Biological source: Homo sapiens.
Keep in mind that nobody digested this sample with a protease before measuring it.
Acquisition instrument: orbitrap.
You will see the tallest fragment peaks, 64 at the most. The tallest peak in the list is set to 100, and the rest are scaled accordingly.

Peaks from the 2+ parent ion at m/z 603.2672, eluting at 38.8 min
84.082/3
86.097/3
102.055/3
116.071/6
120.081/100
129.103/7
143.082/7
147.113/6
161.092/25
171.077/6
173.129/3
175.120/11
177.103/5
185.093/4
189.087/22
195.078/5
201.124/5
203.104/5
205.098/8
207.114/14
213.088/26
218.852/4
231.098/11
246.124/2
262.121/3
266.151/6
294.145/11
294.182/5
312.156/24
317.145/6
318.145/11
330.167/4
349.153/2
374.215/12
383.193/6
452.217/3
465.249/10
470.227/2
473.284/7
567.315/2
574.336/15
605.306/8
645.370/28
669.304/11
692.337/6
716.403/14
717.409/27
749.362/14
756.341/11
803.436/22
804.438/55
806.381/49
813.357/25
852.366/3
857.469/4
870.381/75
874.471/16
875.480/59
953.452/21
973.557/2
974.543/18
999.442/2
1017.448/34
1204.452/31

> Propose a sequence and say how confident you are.
TSFGGSGM[Oxidation]GNFK
Reliability: 99%

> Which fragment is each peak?
imm(K-NH3) = 84.082, imm(F) = 120.081, y1-H2O = 129.103, y1 = 147.113, a2 = 161.092, b2-H2O = 171.077, b2 = 189.087, internal FGG = 262.121, y2 = 294.182, b3-H2O = 318.145, internal SFGG = 349.153, y4 = 465.249, y6-CH4SO = 605.306, y6 = 669.304, y7-CH4SO = 692.337, y8-CH4SO = 749.362, y7 = 756.341, y9-CH4SO = 806.381, y8 = 813.357, y9-H2O = 852.366, y9 = 870.381, y10-CH4SO = 953.452, y10-H2O = 999.442, y10 = 1017.448

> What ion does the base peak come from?
At m/z 120.081 the ion is imm(F), which denotes the immonium ion of phenylalanine.

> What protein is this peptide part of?
DnaJ homolog subfamily B member 6 (DNAJB6, O75190), residues 178 to 189.